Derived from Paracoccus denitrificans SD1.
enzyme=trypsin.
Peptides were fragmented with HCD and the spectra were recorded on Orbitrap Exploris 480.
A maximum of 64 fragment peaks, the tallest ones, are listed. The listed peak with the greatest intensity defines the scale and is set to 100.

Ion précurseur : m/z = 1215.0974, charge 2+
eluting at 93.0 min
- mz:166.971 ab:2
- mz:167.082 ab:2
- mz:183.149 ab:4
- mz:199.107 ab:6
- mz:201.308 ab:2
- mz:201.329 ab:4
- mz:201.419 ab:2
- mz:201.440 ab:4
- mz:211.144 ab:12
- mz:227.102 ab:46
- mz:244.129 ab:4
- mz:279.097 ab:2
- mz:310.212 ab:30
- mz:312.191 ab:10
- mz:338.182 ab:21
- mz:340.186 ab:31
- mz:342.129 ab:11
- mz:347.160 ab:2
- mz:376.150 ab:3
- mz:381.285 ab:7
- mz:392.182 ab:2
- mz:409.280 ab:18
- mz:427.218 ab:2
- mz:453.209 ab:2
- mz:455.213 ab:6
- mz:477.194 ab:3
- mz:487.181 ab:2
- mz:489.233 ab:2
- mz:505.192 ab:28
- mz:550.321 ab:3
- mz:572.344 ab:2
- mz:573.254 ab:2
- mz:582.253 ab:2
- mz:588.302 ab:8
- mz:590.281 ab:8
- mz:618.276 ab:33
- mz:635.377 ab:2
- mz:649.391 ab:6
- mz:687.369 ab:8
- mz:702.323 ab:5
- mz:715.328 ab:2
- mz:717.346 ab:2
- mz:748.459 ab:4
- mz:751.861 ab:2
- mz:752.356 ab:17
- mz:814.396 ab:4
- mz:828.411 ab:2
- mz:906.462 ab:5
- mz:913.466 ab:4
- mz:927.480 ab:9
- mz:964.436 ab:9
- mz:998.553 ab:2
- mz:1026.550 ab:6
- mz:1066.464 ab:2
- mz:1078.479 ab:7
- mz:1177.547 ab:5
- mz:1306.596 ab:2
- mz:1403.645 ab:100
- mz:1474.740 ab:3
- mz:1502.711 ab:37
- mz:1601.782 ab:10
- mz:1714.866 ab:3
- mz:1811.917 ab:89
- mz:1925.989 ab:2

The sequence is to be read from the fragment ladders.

For the precursor at m/z 1215.0974 in charge state 2+, the neutral mass is 2428.180 Da.

The y series is read from the C-terminus and starts from water plus a proton (19.018):
y2 338.182: +319.164 = possibly R + Y
y3 453.209: +115.027 = D
y4 582.253: +129.044 = E
y6 752.356: +170.103 = possibly A + V, or G + L/I
y8 964.436: +212.080 = possibly D + P
y9 1078.479: +114.043 = N
y10 1177.547: +99.068 = V
y11 1306.596: +129.049 = E
y12 1403.645: +97.049 = P
y13 1502.711: +99.066 = V
y14 1601.782: +99.071 = V
y15 1714.866: +113.084 = L/I
y16 1811.917: +97.051 = P
End of the y ladder to MH+: 617.27 = a gap that this step does not resolve

b series | from N-terminus | start H+ (1.007):
b2 279.097: +278.090 = possibly D + Y, or F + M, or M + M(+15.99)
b3 376.150: +97.053 = P
b4 505.192: +129.042 = E
b5 618.276: +113.084 = L/I
b6 715.328: +97.052 = P
b7 828.411: +113.083 = L/I
b8 927.480: +99.069 = V
b9 1026.550: +99.070 = V

Together the steps give <gap 278.090>PELPLVVPEVN<gap 212.080><gap 170.103>ED<gap 319.164>, with each open stretch written as its mass. Any L could be I.

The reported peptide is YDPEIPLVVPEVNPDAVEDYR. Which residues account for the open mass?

YD weighs 278.090, for the gap of 278.090.
PD weighs 212.080, for the gap of 212.080.
AV weighs 170.106, for the gap of 170.103.
YR weighs 319.164, for the gap of 319.164.
Peptide mass: 2428.180 Da (calculated).

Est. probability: 0.99
Assignments: 338.182 (y2), 453.209 (y3), 582.253 (y4), 752.356 (y6), 964.436 (y8), 1078.479 (y9), 1177.547 (y10), 1306.596 (y11), 1403.645 (y12), 702.323 (y12(2+)), 1502.711 (y13), 751.861 (y13(2+)), 1601.782 (y14), 1714.866 (y15), 1811.917 (y16), 906.462 (y16(2+)), 279.097 (b2), 376.150 (b3), 505.192 (b4), 618.276 (b5), 715.328 (b6), 828.411 (b7), 927.480 (b8), 1026.550 (b9), 487.181 (b4-H2O), 477.194 (a4), 590.281 (a5), 998.553 (a9), 183.149 (IP-CO internal), 199.107 (PE-CO internal), 211.144 (IP internal), 227.102 (PE internal), 310.212 (PLV internal), 340.186 (PEI internal), 342.129 (DPE internal), 409.280 (PLVV internal), 455.213 (DPEI internal), 550.321 (PEIPL internal), 635.377 (PLVVPE internal), 649.391 (PEIPLV internal)